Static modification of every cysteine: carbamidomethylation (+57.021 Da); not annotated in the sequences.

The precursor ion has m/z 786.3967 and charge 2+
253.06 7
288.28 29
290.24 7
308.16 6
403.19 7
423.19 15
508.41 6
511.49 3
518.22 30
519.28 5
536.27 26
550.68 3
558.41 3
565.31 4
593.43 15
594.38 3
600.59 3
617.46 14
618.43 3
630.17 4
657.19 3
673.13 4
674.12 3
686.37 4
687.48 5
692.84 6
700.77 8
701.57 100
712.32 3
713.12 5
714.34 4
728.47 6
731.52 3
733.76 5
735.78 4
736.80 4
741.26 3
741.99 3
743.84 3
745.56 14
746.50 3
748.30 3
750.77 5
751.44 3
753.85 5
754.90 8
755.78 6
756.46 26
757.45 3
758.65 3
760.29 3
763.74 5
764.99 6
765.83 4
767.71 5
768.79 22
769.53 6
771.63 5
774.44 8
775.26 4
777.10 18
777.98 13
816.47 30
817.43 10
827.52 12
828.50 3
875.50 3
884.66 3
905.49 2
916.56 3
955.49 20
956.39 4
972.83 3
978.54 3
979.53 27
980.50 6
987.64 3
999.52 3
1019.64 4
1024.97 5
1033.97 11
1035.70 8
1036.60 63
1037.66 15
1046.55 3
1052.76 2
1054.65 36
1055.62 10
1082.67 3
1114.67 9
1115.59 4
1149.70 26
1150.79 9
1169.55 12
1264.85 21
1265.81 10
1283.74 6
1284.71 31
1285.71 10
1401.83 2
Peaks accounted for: 288.28 [y2 +IR], 617.46 [y5 +VN(deam)D], 745.56 [y6 +Q], 816.47 [y7 +A], 979.53 [y8 +Y], 1036.60 [y9 +G], 1149.70 [y10 +L], 1264.85 [y11 +D], 1401.83 [y12 +H], 701.57 [y12²⁺], 308.16 [b3 +AVH], 423.19 [b4 +D], 536.27 [b5 +L], 593.43 [b6 +G], 756.46 [b7 +Y], 827.52 [b8 +A], 955.49 [b9 +Q], 1054.65 [b10 +V], 1169.55 [b11 +N(deam)], 1284.71 [b12 +D], 1019.64 [y9-NH3], 290.24 [b3-H2O], 508.41 [a5], 565.31 [a6], 518.22 [y4 or b5-H2O], 594.38 [b6 13C], 618.43 [y5 13C], 746.50 [y6 13C], 757.45 [b7 13C], 817.43 [y7 13C], 828.50 [b8 13C], 956.39 [b9 13C], 980.50 [y8 13C], 1037.66 [y9 13C], 1055.62 [b10 13C], 1150.79 [y10 13C], 1265.81 [y11 13C], 1285.71 [b12 13C]
First choice: AVHDLGYAQVN(deam)DIR - 95%
Calculated mass: 1570.7740 Da | Matched intensity: 68% | Protein match: Phosphoribosylformylglycinamidine synthase subunit PurS (purS_2, A0A380E1U5) | Position in protein: 25-38 | Organism: Staphylococcus aureus | Observed mass: 1570.779 Da

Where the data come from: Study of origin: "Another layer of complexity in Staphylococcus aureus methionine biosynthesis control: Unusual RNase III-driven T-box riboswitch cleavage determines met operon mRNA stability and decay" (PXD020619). Taxonomy: Staphylococcus aureus subsp. aureus str. Newman. Conditions of this sample: strain: Newman; material: cells; medium: chemically defined medium without methionine; treatment: methionine addition after methionine deprivation; dose: 10 mM methionine; time: 60 min after methionine addition; method: Orbitrap Elite, label-free. Digestion was done with trypsin. Peptides were fragmented with CID. Fragment tolerance: 0.5 m/z.